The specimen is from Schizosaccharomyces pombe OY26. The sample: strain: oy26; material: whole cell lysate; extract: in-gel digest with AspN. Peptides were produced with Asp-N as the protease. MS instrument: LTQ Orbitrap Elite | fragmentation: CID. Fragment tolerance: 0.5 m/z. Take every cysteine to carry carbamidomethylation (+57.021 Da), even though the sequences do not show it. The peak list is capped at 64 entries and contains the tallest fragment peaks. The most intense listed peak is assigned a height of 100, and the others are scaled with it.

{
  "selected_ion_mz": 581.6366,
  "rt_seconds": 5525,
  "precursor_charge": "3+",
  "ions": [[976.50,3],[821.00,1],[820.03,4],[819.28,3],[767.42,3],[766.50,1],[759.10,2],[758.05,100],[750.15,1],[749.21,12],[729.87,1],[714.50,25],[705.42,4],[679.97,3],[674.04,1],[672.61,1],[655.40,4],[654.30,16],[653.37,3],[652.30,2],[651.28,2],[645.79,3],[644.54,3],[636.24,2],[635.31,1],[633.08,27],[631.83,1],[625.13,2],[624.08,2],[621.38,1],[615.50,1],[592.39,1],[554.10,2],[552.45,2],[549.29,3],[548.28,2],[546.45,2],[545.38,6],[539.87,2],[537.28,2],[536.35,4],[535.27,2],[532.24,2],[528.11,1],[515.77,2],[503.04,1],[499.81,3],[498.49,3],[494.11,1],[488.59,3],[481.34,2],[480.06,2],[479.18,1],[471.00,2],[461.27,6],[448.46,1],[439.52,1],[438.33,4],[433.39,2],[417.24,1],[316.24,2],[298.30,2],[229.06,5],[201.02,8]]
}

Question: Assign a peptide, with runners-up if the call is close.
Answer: DLSYIKQQLSEFGKS, 99%

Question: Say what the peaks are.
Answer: 758.05 -> y13++, 633.08 -> y11++, 714.50 -> y12++, 654.30 -> y6, 749.21 -> y13-H2O++ or y13-NH3++, 461.27 -> b4-H2O, 545.38 -> b9++, 229.06 -> b2, 655.40 -> y6 13C, 438.33 -> y4, 705.42 -> y12-H2O++, 536.35 -> b9-H2O++, 767.42 -> y7, 549.29 -> y5-H2O, 976.50 -> b8, 653.37 -> b11++, 316.24 -> b3, 439.52 -> y4 13C

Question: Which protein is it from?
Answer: NAD-dependent malic enzyme (mae2, P40375), residues 132 to 146.

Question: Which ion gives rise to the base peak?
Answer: The ion y13++ gives the peak at m/z 758.05; it corresponds to the last 13 residues (SYIKQQLSEFGKS), charge 2+.

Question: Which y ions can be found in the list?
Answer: y4, y6, y7, y11, y12 and y13.